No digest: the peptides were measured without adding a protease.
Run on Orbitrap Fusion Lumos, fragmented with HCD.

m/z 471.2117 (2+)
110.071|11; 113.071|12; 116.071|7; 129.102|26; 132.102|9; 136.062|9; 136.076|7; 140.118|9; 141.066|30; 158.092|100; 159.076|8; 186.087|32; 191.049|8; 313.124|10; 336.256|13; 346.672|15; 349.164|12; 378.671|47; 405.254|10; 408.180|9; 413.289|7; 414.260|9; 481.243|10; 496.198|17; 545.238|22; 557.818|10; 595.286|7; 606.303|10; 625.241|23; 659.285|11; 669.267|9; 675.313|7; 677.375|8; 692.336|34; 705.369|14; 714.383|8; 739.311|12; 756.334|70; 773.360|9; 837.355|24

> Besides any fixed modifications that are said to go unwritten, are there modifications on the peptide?
Yes, it bears oxidation on M6.

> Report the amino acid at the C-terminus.
L/I, that is, leucine or isoleucine.

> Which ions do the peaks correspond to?
132.102: y1 +L | 408.180: y3 +M[+15.9949]E | 545.238: y4 +H | 659.285: y5 +N | 756.334: y6 +P | 378.671: y6²⁺ | 186.087: b2 +NA | 481.243: y4-CH4SO | 595.286: y5-CH4SO | 692.336: y6-CH4SO | 739.311: y6-NH3 | 346.672: y6-CH4SO²⁺ | 158.092: a2 | 349.164: internal PNH | 496.198: internal PNHM[+15.9949] | 625.241: internal PNHM[+15.9949]E | 110.071: imm. H

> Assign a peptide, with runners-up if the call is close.
NAPNHM[+15.9949]EL
Chance of being right: 99%

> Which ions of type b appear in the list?
b2.

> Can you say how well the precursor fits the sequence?
Calculated m/z: 471.2109; error: +1.7 ppm.

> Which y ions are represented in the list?
y1, y3, y4, y5 and y6.